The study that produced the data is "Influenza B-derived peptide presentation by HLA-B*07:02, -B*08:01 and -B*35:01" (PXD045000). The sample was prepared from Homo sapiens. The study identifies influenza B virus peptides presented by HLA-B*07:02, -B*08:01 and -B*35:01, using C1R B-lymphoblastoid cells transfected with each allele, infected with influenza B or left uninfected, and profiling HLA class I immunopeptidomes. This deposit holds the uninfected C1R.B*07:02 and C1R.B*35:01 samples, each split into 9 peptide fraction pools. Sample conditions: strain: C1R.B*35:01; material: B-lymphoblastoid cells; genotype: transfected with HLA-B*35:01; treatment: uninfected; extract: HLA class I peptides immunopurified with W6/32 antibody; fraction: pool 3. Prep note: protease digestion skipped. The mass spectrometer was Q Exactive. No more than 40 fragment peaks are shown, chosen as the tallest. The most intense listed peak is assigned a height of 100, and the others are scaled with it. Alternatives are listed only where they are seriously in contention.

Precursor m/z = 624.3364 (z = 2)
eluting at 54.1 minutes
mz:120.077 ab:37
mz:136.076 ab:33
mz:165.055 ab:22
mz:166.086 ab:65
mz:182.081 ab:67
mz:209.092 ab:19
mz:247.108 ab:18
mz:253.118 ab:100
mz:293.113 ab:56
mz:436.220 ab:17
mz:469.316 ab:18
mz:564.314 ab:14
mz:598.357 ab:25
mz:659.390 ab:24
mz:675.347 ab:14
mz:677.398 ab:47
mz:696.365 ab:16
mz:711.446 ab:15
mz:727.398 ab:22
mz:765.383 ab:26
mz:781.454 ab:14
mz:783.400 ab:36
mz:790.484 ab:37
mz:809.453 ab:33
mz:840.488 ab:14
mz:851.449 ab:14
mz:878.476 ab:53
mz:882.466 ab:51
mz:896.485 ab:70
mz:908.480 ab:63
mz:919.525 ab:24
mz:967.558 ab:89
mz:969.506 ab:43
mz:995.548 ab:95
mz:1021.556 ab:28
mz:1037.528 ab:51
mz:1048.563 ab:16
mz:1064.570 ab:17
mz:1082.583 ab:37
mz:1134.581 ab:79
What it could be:
- LPEDRVVSVSF	99%
PTMs: none
Precursor error: +2.0 ppm
Matched intensity: 51%
From protein: UDP-GalNAc:beta-1,3-N-acetylgalactosaminyltransferase 2 (B3GALNT2, Q8NCR0)
Location: 139-149
Peak annotations:
mz,ion
166.086,y1
253.118,y2
908.480,y8
1037.528,y9
1134.581,y10
809.453,b7
896.485,b8
995.548,b9
1082.583,b10
878.476,b8-H2O
1064.570,b10-H2O
781.454,a7
967.558,a9
696.365,internal PEDRVV